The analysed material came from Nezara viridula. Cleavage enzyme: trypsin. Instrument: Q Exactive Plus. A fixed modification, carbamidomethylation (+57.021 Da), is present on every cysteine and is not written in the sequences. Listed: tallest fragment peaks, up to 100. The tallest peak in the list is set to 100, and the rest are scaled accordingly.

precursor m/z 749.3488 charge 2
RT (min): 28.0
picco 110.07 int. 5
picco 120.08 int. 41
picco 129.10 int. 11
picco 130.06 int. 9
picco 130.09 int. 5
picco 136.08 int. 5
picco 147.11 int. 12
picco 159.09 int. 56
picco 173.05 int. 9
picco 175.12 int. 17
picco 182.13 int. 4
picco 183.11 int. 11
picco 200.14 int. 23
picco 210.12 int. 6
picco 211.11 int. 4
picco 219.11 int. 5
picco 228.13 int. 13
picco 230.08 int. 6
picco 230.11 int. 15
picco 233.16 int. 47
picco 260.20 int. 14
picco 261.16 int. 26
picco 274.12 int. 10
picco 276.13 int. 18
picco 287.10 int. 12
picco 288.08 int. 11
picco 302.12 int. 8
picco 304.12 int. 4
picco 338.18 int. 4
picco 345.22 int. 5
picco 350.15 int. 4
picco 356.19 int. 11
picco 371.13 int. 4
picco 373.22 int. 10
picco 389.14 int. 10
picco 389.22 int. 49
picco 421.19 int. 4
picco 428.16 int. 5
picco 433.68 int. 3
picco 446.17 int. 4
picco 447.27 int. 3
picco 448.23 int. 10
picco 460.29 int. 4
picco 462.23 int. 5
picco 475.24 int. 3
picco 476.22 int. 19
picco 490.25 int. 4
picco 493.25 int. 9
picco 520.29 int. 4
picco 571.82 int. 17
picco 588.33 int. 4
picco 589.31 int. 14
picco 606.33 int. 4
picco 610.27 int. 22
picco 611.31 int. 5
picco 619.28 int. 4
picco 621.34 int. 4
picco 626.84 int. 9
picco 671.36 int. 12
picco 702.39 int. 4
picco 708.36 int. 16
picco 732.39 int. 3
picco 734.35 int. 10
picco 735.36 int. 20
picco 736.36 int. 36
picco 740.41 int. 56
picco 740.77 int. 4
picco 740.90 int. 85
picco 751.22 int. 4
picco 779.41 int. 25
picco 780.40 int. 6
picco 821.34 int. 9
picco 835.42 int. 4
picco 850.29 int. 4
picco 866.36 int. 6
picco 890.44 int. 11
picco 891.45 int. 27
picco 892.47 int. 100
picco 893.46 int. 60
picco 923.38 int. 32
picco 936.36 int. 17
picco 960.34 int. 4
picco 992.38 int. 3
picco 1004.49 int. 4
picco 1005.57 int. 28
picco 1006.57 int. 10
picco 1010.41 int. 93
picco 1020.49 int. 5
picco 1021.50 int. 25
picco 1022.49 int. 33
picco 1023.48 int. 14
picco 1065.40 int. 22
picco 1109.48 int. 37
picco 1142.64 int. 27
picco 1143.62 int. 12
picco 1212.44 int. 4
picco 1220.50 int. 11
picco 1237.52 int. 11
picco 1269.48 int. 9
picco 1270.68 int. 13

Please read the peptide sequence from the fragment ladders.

Precursor neutral mass is 1496.683 Da (m/z 749.3488, charge state 2+).

Stepping through the y ions from the C-terminus, beginning from water plus a proton (19.018):
y1 147.11: +128.09 = K
y2 260.20: +113.09 = L/I
y4 490.25: +230.05 = a mass that would fit D + D
y 866.36: +376.11 = a stretch that the mass alone does not identify
y 923.38: +57.02 = G
y 1010.41: +87.03 = S
y 1109.48: +99.07 = V
y 1237.52: +128.04 = Q
Gap between the last y ion and the whole peptide (MH+): 260.17 = a gap that fits F + L/I (order open)

b ladder, read from the N-terminal end, beginning with a proton (1.007):
b2 261.16: +260.15 = a gap that fits F + L/I (order open)
b3 389.22: +128.06 = Q

Together the steps give [260.15 Da]QVSG[376.11 Da][230.05 Da]LK, with each open stretch written as its mass. Read L as L or I.

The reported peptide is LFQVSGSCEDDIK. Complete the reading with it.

The gap of 260.15 is LF, calculated 260.152.
The gap of 376.11 is SC[+57.0215]E, calculated 376.105.
The gap of 230.05 is DD, calculated 230.054.
The peptide's calculated mass is 1496.682 Da.

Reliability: near certain, 99%
Fragment ions: 120.08 -> imm F | 129.10 -> y1-H2O | 130.09 -> y1-NH3 | 147.11 -> y1 | 233.16 -> a2 | 260.20 -> y2 | 261.16 -> b2 | 389.22 -> b3 | 433.68 -> y7++ | 462.23 -> int(FQVS) | 490.25 -> y4 | 610.27 -> y11-H2O++ | 866.36 -> y7 | 923.38 -> y8 | 1010.41 -> y9 | 1109.48 -> y10 | 1237.52 -> y11
Apparently also in the isolation window: QVQHILASTFPTR/2 at m/z 749.41, with 175.12 -> y1 | 228.13 -> b2 | 356.19 -> b3 | 373.22 -> y3 | 493.25 -> b4 | 520.29 -> y4 | 606.33 -> b5 | 621.34 -> y5 | 708.36 -> y6 | 1005.57 -> y9 | 1142.64 -> y10 | 1270.68 -> y11